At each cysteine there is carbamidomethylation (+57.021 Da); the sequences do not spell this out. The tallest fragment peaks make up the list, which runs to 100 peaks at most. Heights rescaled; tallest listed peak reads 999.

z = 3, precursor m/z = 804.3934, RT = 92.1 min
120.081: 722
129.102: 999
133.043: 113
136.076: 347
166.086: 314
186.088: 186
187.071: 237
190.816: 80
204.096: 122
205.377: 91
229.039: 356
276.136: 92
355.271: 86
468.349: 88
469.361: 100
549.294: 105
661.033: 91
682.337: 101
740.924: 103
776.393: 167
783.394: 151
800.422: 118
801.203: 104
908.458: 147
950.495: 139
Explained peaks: y1+ at 166.086, b3+ at 355.271, b4+ at 468.349, b10++ at 549.294, y2-H2O+ at 276.136, F immonium at 120.081, C(cam) immonium at 133.043
Suggested sequence: KILIADSNNQCVQIFSNDGQF
Confidence: 60%
Precursor neutral mass: 2410.158 Da

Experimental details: The sample was sourced from Homo sapiens. Conditions of this sample: material: frontal cortex; clinical group: Alzheimer's disease. Enzyme used for proteolysis: Lys-N. These are HCD spectra acquired on Orbitrap Eclipse.